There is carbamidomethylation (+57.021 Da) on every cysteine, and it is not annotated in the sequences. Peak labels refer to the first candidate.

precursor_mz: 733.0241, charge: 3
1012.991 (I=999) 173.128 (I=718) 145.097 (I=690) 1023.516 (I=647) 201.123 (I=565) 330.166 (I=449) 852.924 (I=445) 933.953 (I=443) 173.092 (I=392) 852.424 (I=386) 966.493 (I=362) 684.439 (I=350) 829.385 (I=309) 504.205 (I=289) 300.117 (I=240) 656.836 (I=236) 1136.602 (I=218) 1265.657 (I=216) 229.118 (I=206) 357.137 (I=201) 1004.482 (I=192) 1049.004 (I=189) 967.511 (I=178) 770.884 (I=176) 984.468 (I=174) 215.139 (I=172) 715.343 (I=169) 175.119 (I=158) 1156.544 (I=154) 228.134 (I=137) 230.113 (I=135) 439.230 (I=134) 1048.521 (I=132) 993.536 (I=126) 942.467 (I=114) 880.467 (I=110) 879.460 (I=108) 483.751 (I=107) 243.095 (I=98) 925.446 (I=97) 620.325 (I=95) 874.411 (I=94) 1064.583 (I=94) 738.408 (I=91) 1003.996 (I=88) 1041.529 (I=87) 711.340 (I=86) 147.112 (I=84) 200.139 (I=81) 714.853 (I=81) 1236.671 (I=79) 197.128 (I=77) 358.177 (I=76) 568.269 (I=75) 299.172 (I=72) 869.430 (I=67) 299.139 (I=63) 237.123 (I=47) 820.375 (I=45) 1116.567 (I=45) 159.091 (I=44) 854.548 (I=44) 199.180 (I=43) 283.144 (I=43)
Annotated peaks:
| m/z | ion |
|---|---|
| 145.097 | a2 |
| 173.092 | b2 |
| 175.119 | y1 |
| 200.139 | internal IN-CO |
| 201.123 | internal LD-CO |
| 228.134 | internal IN |
| 229.118 | internal LD |
| 230.113 | b3 |
| 358.177 | y5 2+ |
| 439.230 | y3 |
| 568.269 | y4 |
| 656.836 | y10 2+ |
| 715.343 | y5 |
| 770.884 | y12 2+ |
| 829.385 | y6 |
| 852.424 | y13 2+ |
| 852.924 | y13 2+ isotope |
| 925.446 | y7-NH3 |
| 933.953 | y14 2+ |
| 942.467 | y7 |
| 1003.996 | y16-H2O 2+ |
| 1004.482 | y16-NH3 2+ |
| 1012.991 | y16 2+ |
| 1023.516 | y8-H2O |
| 1041.529 | y8 |
First choice: TAGTYYLDRDVINFETYR 99%
PTMs: none | Molecular formula: C99H145N25O32 | Theoretical neutral mass: 2196.0487 Da | Error: +0.8 ppm | Species: Bdellovibrio bacteriovorus

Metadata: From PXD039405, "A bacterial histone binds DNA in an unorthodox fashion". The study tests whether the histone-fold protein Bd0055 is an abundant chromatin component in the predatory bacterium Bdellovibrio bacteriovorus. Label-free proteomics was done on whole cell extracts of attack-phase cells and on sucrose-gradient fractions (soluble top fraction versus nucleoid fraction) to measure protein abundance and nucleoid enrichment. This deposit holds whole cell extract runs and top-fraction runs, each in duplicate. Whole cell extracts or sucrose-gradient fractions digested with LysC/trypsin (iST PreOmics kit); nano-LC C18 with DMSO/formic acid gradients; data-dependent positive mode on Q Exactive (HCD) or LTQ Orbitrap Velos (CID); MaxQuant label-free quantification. Sample conditions: organism: Bdellovibrio bacteriovorus; material: cells; extract: whole cell extract; method: Q Exactive, HCD, 120 min gradient. Peptides were generated by digestion with trypsin. MS/MS fragmentation: HCD.